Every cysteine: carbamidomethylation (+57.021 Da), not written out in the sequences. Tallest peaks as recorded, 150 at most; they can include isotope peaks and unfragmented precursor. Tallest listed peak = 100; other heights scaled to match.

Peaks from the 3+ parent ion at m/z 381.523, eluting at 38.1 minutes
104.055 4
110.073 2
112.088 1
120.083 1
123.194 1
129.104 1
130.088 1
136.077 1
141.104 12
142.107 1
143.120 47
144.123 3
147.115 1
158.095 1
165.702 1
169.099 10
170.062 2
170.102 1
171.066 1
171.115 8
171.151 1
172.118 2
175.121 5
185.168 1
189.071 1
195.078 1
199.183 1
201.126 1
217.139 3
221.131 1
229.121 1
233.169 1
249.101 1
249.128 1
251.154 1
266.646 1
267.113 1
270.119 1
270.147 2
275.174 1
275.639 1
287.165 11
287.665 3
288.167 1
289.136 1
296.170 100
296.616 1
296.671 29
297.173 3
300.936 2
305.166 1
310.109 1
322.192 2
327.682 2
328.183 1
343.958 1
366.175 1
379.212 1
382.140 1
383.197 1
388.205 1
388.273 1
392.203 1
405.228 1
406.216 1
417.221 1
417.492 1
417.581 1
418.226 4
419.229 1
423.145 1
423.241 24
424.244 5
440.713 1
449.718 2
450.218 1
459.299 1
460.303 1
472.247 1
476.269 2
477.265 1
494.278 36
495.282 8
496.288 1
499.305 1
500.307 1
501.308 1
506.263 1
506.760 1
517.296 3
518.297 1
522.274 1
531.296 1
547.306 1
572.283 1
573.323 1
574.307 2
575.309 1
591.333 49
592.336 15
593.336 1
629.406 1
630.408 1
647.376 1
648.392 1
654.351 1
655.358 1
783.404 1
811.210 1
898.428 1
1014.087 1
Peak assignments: 175.121 y1 +R, 418.226 y3 +GW, 517.296 y4 +V, 654.351 y5 +H, 327.682 y5++, 783.404 y6 +E, 392.203 y6++, 898.428 y7 +D, 449.718 y7++, 506.263 y8++ +I, 158.095 y1-NH3, 383.197 y6-H2O++, 440.713 y7-H2O++, 217.139 a2, 104.055 imm. M, 110.073 imm. H, 112.088 imm. R-NH3, 328.183 y5++ isotope, 419.229 y3 isotope, 450.218 y7++ isotope, 506.760 y8++ isotope, 518.297 y4 isotope, 655.358 y5 isotope
Proposed sequence: MIDEHVGWR [0.90]
Theoretical neutral mass: 1141.5339 Da
Backbone bonds with an ion: 7 of 8
Protein: Tyrosine decarboxylase (tdc, A0AAW8R8H0)
Measured neutral mass: 1141.547 Da
Order taken from the database: G7-W8

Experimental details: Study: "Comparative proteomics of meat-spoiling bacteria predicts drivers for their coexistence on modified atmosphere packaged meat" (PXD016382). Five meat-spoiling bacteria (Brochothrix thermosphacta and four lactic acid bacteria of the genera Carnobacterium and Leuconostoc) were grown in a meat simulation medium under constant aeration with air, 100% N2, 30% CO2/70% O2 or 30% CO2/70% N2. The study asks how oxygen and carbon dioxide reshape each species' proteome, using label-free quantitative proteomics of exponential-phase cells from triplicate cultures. Experimental condition: material: bacterial cells; medium: meat simulation medium; time: exponential growth phase. Digested with trypsin. For these measurements the instrument was Q Exactive HF-X and fragmentation was done by HCD.